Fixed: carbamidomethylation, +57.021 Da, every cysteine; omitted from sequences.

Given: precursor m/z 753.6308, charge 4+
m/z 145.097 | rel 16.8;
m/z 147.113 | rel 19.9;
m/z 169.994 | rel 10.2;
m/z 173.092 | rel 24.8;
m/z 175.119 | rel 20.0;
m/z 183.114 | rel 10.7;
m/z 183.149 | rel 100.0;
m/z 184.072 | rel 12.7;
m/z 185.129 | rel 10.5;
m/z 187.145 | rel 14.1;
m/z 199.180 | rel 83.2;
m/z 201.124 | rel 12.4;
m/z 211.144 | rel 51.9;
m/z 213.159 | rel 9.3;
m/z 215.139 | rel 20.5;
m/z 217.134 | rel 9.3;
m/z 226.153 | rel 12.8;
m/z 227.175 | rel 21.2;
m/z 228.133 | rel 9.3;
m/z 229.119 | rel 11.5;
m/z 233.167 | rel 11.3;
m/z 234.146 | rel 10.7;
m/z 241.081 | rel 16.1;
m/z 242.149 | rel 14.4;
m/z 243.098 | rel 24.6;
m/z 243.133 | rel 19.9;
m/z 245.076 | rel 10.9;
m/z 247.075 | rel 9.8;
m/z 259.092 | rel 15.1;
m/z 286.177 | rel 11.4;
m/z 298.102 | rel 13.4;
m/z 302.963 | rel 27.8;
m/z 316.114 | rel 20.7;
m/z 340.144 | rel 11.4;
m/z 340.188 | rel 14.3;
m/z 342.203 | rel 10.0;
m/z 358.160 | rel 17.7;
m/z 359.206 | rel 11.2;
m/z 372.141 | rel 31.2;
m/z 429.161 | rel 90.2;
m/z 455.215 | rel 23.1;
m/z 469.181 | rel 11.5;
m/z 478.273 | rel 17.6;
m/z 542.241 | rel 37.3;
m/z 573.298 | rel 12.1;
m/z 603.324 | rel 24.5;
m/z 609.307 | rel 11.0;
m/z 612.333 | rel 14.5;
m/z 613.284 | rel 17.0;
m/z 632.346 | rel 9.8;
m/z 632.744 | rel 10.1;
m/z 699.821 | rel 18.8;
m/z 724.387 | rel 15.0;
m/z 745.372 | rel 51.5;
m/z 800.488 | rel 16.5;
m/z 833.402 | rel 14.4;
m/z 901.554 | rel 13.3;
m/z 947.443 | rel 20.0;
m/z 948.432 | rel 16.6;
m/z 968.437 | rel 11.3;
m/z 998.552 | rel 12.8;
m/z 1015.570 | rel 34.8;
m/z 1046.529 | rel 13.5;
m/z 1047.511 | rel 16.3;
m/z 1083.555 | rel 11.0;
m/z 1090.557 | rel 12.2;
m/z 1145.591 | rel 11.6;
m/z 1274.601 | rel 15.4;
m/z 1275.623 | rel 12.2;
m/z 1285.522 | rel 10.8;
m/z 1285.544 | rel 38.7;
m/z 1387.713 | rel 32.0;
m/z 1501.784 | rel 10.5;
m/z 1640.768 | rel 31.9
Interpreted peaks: 147.113 (y1), 234.146 (y2), 478.273 (y4), 609.307 (y5), 833.402 (y7), 947.443 (y8), 1046.529 (y9), 1145.591 (y10), 573.298 (y10^2), 1274.601 (y11), 1387.713 (y12), 227.175 (b2), 199.180 (a2)
Best hit: IIPLEDMNEFTAHILEVVNSHMMLSK
Posterior probability: 90%
PTMs: none; Monoisotopic mass: 3010.4966 Da; Precursor mass error: -0.8 ppm

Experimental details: The sample was taken from Cricetulus griseus. Experimental condition: strain: CHO cells; material: cells; extract: membrane fraction. Proteins were cut into peptides with trypsin. These spectra were measured on Q Exactive HF. These are deconvoluted peaks, so an ion of higher charge, the precursor included, can appear at its 1+ m/z.